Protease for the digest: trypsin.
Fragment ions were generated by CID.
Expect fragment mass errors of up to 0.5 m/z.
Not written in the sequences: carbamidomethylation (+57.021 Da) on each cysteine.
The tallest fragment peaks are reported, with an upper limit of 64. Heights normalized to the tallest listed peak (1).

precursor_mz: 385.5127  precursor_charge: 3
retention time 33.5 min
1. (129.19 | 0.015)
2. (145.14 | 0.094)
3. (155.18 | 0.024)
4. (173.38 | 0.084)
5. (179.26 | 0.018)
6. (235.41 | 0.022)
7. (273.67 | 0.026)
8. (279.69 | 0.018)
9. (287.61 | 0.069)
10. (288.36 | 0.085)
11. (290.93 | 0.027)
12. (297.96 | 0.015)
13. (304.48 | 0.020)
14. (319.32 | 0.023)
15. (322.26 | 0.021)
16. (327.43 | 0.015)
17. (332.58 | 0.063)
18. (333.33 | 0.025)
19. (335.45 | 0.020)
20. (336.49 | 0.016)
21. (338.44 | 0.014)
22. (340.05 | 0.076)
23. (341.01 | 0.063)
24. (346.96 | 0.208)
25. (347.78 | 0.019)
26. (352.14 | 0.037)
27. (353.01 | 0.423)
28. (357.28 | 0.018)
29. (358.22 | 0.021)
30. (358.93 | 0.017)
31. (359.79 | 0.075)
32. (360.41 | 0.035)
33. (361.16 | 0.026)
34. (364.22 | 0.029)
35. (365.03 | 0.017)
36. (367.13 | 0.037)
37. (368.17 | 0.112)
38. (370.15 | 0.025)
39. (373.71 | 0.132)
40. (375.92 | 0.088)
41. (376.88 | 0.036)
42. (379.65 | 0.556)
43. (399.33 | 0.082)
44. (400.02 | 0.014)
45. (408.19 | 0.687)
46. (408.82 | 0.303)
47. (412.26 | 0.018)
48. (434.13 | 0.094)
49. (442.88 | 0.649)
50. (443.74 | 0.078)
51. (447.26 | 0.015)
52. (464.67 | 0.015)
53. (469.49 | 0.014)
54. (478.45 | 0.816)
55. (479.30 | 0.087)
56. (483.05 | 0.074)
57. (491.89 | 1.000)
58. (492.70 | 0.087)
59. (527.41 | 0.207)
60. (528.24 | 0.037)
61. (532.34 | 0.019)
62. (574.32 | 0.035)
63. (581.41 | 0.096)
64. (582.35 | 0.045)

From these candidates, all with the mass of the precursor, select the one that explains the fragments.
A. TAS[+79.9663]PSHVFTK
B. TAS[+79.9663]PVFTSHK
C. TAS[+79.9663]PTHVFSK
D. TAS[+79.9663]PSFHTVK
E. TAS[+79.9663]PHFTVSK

Option E. b and y ions matched: 6 for A, 6 for B, 7 for C, 7 for D and 13 for E.

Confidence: very strong
What each peak is:
333.33	y3
434.13	y4
581.41	y5
359.79	y6^2
408.19	y7^2
491.89	y8^2
527.41	y9^2
340.05	b3
574.32	b5
287.61	b5^2
361.16	b6^2
399.33	y7-18^2
442.88	y8-98^2
478.45	y9-98^2
145.14	a2
353.01	precursor-98^3
379.65	precursor-18^3
582.35	y5 isotope